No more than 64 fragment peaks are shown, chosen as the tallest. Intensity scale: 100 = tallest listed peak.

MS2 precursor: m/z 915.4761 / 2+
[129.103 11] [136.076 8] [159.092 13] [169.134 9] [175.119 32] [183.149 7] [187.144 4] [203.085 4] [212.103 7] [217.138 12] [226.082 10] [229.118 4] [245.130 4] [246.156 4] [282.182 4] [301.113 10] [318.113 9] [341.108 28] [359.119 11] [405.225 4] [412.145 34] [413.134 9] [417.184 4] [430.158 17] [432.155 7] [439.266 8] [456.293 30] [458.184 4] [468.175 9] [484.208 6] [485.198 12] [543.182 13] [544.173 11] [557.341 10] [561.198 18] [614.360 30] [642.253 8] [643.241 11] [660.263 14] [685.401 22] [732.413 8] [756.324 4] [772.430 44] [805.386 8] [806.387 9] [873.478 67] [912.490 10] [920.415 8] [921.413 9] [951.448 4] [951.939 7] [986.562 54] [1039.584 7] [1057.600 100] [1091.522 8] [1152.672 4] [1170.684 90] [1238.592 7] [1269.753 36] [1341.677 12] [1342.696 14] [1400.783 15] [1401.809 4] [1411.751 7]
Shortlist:
1) ENDAMVIALTSAGTPLAR 99%
Modified residues: none | Molecular formula: C77H132N22O27S | Calculated monoisotopic mass: 1828.9353 Da | Intensity explained: 77% | Backbone bonds with an ion: 14 of 17 | Stretches of unproven order: E1-D3, P15-L16
Marked peaks:
175.119: y1+ +R
246.156: y2+ +A
456.293: y4+ +PL
557.341: y5+ +T
614.360: y6+ +G
685.401: y7+ +A
772.430: y8+ +S
873.478: y9+ +T
986.562: y10+ +L
1057.600: y11+ +A
1170.684: y12+ +I
1269.753: y13+ +V
1400.783: y14+ +M
359.119: b3+ +END
430.158: b4+ +A
561.198: b5+ +M
660.263: b6+ +V
439.266: y4-NH3+
1039.584: y11-H2O+
1152.672: y12-H2O+
226.082: b2-H2O+
341.108: b3-H2O+
412.145: b4-H2O+
413.134: b4-NH3+
543.182: b5-H2O+
544.173: b5-NH3+
642.253: b6-H2O+
643.241: b6-NH3+
756.324: b7-NH3+
203.085: int AM
282.182: int PLA
301.113: int NDA
318.113: int DAM
432.155: int NDAM

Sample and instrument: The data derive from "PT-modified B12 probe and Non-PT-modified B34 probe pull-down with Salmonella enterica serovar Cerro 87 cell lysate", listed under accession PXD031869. Taxonomy: Salmonella enterica subsp. enterica serovar Cerro. Experimental condition: strain: Cerro 87; material: cell lysate pull-down; medium: LB; treatment: PT-modified DNA probe B12 pull-down. Proteins were digested with trypsin. The data come from Q Exactive.